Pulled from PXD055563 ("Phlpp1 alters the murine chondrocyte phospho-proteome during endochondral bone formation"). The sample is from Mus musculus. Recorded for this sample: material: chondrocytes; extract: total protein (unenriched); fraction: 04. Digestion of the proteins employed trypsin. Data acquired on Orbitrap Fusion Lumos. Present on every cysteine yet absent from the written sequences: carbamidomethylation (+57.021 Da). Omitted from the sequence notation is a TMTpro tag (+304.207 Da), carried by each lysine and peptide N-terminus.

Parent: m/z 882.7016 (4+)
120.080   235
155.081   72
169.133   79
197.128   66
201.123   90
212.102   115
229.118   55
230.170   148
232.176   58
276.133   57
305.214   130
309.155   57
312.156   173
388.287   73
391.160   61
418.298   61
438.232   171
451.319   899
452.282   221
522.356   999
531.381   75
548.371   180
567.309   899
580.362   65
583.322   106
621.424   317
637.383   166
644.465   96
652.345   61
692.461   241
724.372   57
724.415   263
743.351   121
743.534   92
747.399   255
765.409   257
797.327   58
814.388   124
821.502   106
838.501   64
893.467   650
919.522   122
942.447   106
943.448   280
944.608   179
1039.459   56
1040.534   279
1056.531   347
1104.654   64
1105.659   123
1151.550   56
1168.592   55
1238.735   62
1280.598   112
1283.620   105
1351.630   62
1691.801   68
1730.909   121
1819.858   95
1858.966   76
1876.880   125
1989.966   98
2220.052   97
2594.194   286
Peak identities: y1 451.32; y2 522.36; y3 621.42; y4 692.46; y5 821.50; b1 452.28; b2 567.31; b4 765.41; b5 893.47; b6 1040.53; b7 1168.59; b11 1691.80; b12 1819.86; b13 1876.88; b14 1989.97; b16 2220.05; b20 2594.19; b4-H2O 747.40; internal DL-CO 201.12; internal DL 229.12; internal QF 276.13; Imm-F 120.08; whole tag 305.21
First choice: FDPTQFQDCIIQGLTETGTDLEAVAK plus a sodium ion in place of a proton (+21.982 Da), site not determined
Confidence in the match: 0.90
Lower-ranked matches: none
Protein: eIF5-mimic protein 2 (Bzw1, Q9CQC6); Protein positions: 27-52; Measured neutral mass: 3526.777 Da